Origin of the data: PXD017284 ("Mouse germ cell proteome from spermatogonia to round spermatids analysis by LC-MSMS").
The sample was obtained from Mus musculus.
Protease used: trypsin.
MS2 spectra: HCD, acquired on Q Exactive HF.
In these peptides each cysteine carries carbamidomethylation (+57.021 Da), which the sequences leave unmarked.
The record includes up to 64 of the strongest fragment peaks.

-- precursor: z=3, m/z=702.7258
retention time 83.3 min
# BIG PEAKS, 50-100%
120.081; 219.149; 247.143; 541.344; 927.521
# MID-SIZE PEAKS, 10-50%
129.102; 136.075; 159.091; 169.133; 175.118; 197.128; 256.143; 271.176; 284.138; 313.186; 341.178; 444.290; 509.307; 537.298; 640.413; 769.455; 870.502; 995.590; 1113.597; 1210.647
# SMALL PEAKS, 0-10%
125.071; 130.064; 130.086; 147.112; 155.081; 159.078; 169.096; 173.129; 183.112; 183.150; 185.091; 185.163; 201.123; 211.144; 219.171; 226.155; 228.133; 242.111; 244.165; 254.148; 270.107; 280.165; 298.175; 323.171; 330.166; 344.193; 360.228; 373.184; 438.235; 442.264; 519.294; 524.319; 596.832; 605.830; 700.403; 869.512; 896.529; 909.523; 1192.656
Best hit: FVLPVSGPVPWGTEVPGVIR (confident)
Molecular formula: C101H156N24O25
Monoisotopic mass: 2105.1673 Da
Share of listed intensity explained: 78%
Bonds covered: 12 of 19
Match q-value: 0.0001
Organism: Mus musculus
Neutral mass: 2105.156 Da
Order not fixed by the main ion series: F1-V2, P4-G7, P8-V9, G17-I19
Labelled peaks: 541.34 is y5 | 219.15 is a2 | 247.14 is b2 | 120.08 is imm(F) | 927.52 is y9 | 169.13 is internal-PV-28 | 1210.65 is y11 | 175.12 is y1 | 256.14 is internal-PW-28 | 537.30 is internal-PVSGPV | 1113.60 is y10 | 159.09 is imm(W) | 284.14 is internal-PW | 640.41 is y6 | 341.18 is internal-PVSG | 769.46 is y7 | 870.50 is y8 | 271.18 is y5(2+) | 197.13 is internal-PV | 444.29 is y4 | 254.15 is internal-GPV | 596.83 is y11-18(2+) | 700.40 is b7 | 524.32 is y5-17 | 1192.66 is y11-18 | 360.23 is b3 | 242.11 is internal-SGP | 605.83 is y11(2+) | 330.17 is internal-TEV | 211.14 is internal-LP | 155.08 is internal-GP | 896.53 is b9 | 159.08 is internal-GT | 438.24 is internal-PVSGP | 183.15 is internal-LP-28